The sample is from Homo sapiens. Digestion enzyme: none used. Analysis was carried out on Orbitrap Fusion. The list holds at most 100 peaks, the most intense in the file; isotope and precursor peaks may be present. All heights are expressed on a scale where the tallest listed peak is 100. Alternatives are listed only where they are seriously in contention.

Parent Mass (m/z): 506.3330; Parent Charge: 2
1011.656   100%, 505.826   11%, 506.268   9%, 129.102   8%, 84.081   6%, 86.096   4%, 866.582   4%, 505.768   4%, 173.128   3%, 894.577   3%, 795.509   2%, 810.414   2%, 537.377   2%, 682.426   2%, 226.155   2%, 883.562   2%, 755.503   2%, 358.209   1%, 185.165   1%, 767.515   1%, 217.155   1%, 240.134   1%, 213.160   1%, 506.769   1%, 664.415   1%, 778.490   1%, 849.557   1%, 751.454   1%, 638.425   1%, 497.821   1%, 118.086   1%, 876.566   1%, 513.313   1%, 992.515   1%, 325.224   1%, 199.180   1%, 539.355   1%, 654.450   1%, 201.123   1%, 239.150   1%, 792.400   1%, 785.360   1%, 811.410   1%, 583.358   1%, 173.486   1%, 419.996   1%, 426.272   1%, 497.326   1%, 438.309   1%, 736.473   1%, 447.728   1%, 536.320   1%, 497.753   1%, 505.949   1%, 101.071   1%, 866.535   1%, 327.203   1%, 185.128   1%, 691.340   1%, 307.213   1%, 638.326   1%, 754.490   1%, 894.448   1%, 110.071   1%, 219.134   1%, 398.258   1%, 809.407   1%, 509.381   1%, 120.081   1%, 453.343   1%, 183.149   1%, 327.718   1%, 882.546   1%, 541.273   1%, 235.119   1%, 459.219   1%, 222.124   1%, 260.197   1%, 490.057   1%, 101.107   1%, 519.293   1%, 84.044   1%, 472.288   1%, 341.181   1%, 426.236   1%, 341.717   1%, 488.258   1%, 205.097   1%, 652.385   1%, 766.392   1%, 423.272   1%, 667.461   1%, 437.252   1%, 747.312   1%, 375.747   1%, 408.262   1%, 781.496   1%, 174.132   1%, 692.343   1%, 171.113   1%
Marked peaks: y(1) +V at 118.086, y(2) +V at 217.155, y(6) at 654.450, y(7) +T at 755.503, y(8) +Q at 883.562, b(3) +KQT at 358.209, b(5) +PK at 583.358, b(6) +V at 682.426, b(6)^2 at 341.717, b(7) +L at 795.509, b(7)^2 at 398.258, b(8) +V at 894.577, y(8)-17 at 866.535, b(2)-18 at 239.150, b(2)-17 at 240.134, b(3)-17 at 341.181, b(4)-18 at 437.252, b(6)-18 at 664.415, b(7)-17 at 778.490, b(8)-18 at 876.566, a(1) at 101.107, a(7) at 767.515, a(8) at 866.582, prec-18^2 at 497.326, prec-17^2 at 497.821, prec at 1011.656, imm(Q-17) at 84.044, imm(K-17) at 84.081, imm(L/I) at 86.096, imm(Q) at 101.071
Potential peptides:
1) KQTPKVLVV, 0.90
Modifications: none
Elemental formula: C47H86N12O12
Matched intensity: 66%
Protein's organism: Homo sapiens
Measured neutral mass: 1010.651 Da